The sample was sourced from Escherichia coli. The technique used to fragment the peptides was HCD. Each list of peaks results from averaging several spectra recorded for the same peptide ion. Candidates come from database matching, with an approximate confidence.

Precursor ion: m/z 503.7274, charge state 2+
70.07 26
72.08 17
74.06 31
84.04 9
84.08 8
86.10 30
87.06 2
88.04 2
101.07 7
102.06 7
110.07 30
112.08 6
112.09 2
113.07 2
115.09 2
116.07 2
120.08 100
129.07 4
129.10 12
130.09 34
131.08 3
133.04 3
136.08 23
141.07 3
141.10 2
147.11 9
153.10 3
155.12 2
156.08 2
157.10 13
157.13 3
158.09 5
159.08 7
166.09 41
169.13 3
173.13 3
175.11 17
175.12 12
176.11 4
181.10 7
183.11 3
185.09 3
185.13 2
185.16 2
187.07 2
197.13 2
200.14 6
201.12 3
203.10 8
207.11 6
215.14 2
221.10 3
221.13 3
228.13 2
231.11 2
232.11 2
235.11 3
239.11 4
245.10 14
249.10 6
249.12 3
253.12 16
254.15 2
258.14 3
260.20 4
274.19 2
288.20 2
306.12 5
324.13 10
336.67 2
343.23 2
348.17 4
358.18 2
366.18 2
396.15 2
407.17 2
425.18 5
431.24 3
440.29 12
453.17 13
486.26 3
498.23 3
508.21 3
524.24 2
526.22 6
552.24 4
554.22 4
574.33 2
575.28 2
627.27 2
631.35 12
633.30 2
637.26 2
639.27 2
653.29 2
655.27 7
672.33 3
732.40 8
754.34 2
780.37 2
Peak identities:
| m/z | ion |
|---|---|
| 72.08 | immonium V |
| 74.06 | a1 |
| 84.04 | immonium E-H2O |
| 102.06 | immonium E |
| 110.07 | immonium H |
| 120.08 | immonium F |
| 166.09 | y1 |
| 175.11 | a2 |
| 176.11 | a2 M+1 |
| 185.09 | b2-H2O |
| 203.10 | b2 |
| 235.11 | y2-H2O |
| 253.12 | y2 |
| 306.12 | internal GEH-H2O |
| 324.13 | internal GEH |
| 348.17 | internal HEV-H2O |
| 366.18 | internal HEV |
| 396.15 | internal EHE |
| 425.18 | internal TGEH |
| 453.17 | internal GEHE |
| 498.23 | a5 |
| 508.21 | b5-H2O |
| 526.22 | b5 |
| 627.27 | a6 |
| 637.26 | b6-H2O |
| 655.27 | b6 |
| 754.34 | b7 |
Likeliest peptide: TTGEHEVSF (99%)
Bond coverage: 5 of 8; Organism: Escherichia coli; Residues whose order the peaks leave open: G3-H5